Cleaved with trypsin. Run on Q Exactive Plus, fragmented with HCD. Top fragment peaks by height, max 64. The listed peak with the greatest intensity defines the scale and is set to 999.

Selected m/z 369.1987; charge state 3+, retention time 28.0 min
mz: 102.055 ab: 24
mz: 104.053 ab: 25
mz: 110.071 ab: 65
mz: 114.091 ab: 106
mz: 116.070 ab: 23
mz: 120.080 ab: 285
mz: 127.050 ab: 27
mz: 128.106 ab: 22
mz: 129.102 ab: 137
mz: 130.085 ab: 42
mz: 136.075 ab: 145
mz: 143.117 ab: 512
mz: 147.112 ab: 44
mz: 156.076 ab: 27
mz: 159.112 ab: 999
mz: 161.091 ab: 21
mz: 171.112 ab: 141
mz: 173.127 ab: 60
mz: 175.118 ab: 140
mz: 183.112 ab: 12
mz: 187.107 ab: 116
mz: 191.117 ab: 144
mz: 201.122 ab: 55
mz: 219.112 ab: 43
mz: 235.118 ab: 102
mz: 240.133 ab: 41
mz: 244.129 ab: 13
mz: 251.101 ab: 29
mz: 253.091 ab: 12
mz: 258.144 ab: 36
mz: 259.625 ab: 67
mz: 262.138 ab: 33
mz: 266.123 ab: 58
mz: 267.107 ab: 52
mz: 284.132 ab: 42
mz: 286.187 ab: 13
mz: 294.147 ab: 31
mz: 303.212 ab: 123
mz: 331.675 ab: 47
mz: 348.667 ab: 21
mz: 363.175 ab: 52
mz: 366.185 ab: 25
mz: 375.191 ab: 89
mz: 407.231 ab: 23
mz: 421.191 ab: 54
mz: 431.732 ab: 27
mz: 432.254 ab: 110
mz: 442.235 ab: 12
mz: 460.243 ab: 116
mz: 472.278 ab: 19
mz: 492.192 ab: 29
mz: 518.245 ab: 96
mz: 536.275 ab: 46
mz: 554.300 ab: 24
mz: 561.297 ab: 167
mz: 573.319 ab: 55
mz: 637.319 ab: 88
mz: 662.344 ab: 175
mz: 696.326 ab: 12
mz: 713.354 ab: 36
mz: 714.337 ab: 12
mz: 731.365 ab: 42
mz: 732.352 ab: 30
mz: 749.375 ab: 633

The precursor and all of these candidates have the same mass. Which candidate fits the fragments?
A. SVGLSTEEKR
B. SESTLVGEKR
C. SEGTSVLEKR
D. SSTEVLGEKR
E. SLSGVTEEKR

Choice A, SVGLSTEEKR.

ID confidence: 0.99
Labelled peaks: 175.118 y1, 303.212 y2, 432.254 y3, 561.297 y4, 662.344 y5, 331.675 y5(2+), 749.375 y6, 375.191 y6(2+), 431.732 y7(2+), 460.243 y8(2+), 187.107 b2, 244.129 b3, 286.187 y2-NH3, 731.365 y6-H2O, 732.352 y6-NH3, 366.185 y6-H2O(2+), 159.112 a2, 143.117 int GL-CO, 171.112 int GL, 173.127 int LS-CO, 183.112 int LS-H2O, 201.122 int LS, 240.133 int EK-H2O, 258.144 int EK, 102.055 imm E